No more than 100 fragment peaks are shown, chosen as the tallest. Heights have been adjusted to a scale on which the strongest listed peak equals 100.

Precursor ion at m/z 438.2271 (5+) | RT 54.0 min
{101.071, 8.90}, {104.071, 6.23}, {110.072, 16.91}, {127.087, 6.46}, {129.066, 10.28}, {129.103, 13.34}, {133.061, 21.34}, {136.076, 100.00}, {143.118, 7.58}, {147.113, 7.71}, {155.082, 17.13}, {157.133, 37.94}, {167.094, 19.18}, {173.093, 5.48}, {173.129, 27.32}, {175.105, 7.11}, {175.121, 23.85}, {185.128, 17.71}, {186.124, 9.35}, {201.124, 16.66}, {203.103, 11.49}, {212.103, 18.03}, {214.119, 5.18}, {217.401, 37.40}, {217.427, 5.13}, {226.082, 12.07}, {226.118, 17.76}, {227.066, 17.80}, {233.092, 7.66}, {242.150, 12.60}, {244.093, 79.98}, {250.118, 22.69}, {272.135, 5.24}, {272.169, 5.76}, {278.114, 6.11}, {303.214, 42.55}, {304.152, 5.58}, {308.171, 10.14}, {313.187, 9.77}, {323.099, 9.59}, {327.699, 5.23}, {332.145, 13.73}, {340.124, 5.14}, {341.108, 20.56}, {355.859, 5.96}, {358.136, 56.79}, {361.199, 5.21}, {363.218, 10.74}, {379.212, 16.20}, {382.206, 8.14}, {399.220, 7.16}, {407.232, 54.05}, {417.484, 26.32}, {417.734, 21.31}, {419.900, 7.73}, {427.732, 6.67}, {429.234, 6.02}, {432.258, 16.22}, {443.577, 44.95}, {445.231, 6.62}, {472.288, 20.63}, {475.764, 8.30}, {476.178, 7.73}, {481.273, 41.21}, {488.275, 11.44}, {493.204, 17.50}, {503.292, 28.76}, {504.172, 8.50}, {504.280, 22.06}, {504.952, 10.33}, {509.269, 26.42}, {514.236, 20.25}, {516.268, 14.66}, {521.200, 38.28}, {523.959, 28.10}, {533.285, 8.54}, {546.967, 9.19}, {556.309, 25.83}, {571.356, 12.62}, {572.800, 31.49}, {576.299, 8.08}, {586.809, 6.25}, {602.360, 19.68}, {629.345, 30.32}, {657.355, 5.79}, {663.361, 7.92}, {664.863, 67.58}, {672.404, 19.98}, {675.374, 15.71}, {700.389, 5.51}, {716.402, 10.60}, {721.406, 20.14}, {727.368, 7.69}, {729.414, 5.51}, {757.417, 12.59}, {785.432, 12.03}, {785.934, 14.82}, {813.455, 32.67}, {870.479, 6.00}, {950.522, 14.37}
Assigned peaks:
y1	175.121
y2	303.214
y3	432.258
y4	503.292
y5	602.360
y6	716.402
y7	813.455
y7++	407.232
y8	950.522
y8++	475.764
y9++	572.800
y9+++	382.206
y10++	629.345
y10+++	419.900
y11++	664.863
y11+++	443.577
y12++	721.406
y12+++	481.273
y13+++	504.952
y14++	785.432
y14+++	523.959
y15+++	556.309
b2	244.093
b3	358.136
b4	521.200
b2-H2O	226.082
b2-NH3	227.066
b3-H2O	340.124
b3-NH3	341.108
b4-NH3	504.172
a4	493.204
int PG-CO	127.087
int GA	129.066
int PG	155.082
int AI-CO	157.133
int AI	185.128
int NV-CO	186.124
int PN	212.103
int NV	214.119
int PGA	226.118
int GAI	242.150
int NY-CO	250.118
int NY	278.114
int H(cam)H-CO	304.152
int IH(cam)	308.171
int GAIA	313.187
int H(cam)H	332.145
int AIH(cam)	379.212
int IH(cam)H	445.231
int AIH(cam)H	516.268
Imm-Q	101.071
Imm-H	110.072
Imm-Y	136.076
y14++ isotope	785.934
Possible sequences:
1. DQNYPGAIAIH(cam)HPNVAEKR (85%)
2. DQNYPGAIAIHH(cam)PNVAEKR (5%)
The site of the modification is ambiguous.
Theoretical neutral mass: 2186.0981 Da; Matched intensity: 69%; Bonds covered: 17 of 18; Protein: Protease 1 (P15636); Species: Achromobacter lyticus

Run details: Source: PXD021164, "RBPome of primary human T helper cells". Biological source: Homo sapiens. Experimental condition: material: CD4+ T helper cells (TH0 culture); treatment: UV crosslinking; extract: oligo-dT RNA interactome capture eluate, RNase treated. Cleaved with trypsin. The measurements used Q Exactive HF as the mass spectrometer and HCD for fragmentation.